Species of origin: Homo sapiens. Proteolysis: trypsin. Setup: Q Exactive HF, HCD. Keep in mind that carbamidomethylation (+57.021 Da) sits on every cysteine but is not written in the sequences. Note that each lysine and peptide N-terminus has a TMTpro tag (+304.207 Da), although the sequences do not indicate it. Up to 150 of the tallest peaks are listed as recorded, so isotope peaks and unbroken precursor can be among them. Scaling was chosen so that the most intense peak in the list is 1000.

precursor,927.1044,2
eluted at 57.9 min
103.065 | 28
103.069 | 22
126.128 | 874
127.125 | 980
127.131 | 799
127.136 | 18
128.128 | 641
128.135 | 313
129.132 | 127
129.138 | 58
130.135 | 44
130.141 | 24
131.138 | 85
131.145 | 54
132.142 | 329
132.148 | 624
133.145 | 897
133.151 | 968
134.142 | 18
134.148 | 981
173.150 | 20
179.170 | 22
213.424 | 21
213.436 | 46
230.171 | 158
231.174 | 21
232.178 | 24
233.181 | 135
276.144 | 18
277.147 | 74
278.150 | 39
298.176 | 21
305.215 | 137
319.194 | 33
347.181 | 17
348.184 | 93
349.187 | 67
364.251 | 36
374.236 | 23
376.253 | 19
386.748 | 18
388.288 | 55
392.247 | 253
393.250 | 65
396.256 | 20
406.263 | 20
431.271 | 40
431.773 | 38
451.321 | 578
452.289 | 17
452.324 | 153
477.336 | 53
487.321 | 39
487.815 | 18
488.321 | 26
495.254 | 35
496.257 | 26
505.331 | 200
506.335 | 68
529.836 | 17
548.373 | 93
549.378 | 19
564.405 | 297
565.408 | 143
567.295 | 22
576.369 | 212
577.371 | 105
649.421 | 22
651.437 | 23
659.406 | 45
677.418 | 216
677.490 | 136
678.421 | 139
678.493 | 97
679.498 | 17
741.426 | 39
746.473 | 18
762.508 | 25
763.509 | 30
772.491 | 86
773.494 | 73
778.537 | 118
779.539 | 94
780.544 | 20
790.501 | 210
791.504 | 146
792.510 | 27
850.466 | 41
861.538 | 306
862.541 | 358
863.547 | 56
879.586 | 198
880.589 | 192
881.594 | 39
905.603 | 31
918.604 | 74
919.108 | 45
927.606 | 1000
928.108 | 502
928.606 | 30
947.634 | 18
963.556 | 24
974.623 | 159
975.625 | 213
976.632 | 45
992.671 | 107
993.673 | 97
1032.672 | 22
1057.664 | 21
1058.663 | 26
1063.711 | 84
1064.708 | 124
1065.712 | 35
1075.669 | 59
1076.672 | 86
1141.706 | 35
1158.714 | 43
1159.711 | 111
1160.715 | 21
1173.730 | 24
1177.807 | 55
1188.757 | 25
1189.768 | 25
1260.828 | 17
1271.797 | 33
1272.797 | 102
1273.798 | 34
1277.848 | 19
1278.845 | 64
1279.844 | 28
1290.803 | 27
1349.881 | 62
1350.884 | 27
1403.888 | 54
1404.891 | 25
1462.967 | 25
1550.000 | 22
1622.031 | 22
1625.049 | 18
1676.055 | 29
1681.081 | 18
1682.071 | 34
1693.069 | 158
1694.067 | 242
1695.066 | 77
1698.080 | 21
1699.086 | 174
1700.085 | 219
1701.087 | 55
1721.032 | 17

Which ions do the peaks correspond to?
126.128 (reporter ion), 127.125 (reporter ion), 127.131 (reporter ion), 127.136 (reporter ion), 128.128 (reporter ion), 128.135 (reporter ion), 129.132 (reporter ion), 129.138 (reporter ion), 130.135 (reporter ion), 130.141 (reporter ion), 131.138 (reporter ion), 131.145 (reporter ion), 132.142 (reporter ion), 132.148 (reporter ion), 133.145 (reporter ion), 133.151 (reporter ion), 134.142 (reporter ion), 134.148 (reporter ion), 305.215 (whole tag), 364.251 (a1), 392.247 (b1), 393.250 (b1 iso1), 451.321 (y1), 452.324 (y1 iso1), 477.336 (a2), 487.321 (b2-H2O), 488.321 (b2-H2O iso1), 505.331 (b2), 506.335 (b2 iso1), 548.373 (a3), 549.378 (a3 iso1), 564.405 (y2), 565.408 (y2 iso1), 576.369 (b3), 577.371 (b3 iso1), 649.421 (a4), 659.406 (b4-H2O), 677.418 (b4), 677.490 (y3), 678.421 (b4 iso1), 678.493 (y3 iso1), 679.498 (y3 iso2), 762.508 (a5), 772.491 (b5-H2O), 773.494 (b5-H2O iso1), 778.537 (y4), 779.539 (y4 iso1), 780.544 (y4 iso2), 790.501 (b5), 791.504 (b5 iso1), 792.510 (b5 iso2), 861.538 (b6), 879.586 (y5), 880.589 (y5 iso1), 881.594 (y5 iso2), 974.623 (b7), 992.671 (y6), 993.673 (y6 iso1), 1057.664 (b8-H2O), 1058.663 (b8-H2O iso1), 1063.711 (y7), 1075.669 (b8), 1158.714 (b9-H2O), 1271.797 (b10-H2O), 1277.848 (y9)

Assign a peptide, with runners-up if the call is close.
SIATLAITTLLK
ID confidence: high, 99%

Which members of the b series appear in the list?
b1, b2, b3, b4, b5, b6, b7 and b8.

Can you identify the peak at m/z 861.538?
At m/z 861.538 the ion is b6, which denotes the first 6 residues (SIATLA), charge 1+.